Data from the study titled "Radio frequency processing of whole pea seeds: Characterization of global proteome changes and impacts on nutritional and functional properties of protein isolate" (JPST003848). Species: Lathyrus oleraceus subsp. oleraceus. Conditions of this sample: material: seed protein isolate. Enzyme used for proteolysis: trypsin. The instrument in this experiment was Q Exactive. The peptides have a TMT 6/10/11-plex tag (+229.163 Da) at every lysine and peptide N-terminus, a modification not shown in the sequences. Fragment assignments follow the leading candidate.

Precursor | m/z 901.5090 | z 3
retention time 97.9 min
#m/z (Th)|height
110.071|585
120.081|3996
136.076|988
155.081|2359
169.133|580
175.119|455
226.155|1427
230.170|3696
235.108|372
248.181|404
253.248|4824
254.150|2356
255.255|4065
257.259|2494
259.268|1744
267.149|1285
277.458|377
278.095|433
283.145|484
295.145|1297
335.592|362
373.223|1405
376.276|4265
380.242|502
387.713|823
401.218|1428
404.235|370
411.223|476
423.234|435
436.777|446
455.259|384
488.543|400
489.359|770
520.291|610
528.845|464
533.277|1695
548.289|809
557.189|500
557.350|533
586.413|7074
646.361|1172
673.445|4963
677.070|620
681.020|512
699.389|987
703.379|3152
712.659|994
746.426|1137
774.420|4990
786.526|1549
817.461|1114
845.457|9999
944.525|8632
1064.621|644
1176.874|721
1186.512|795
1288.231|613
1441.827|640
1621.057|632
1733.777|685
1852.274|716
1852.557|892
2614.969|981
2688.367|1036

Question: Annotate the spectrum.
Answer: 376.276: y1 | 489.359: y2 | 586.413: y3 | 673.445: y4 | 786.526: y5 | 1064.621: y7 | 404.235: b2 | 533.277: b3 | 646.361: b4 | 703.379: b5 | 774.420: b6 | 845.457: b7 | 944.525: b8 | 746.426: a6 | 817.461: a7 | 155.081: PG internal | 254.150: VPG internal | 267.149: FF-CO internal | 295.145: FF internal | 401.218: PGVF internal | 548.289: PGVFF internal | 120.081: immonium F | 136.076: immonium Y | 230.170: tag ion

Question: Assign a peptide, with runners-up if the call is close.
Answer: {"SSELGAAVPGVFFFYDISPIK": "strong"}

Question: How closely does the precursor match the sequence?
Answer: Referenced to the computed m/z of 901.4997, the error is +10.3 ppm.

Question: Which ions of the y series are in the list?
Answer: y1, y2, y3, y4, y5 and y7.

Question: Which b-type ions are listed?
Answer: b2, b3, b4, b5, b6, b7 and b8.

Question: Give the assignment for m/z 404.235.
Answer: The signal at m/z 404.235 corresponds to b2, namely the first 2 residues (SS), charge 1+.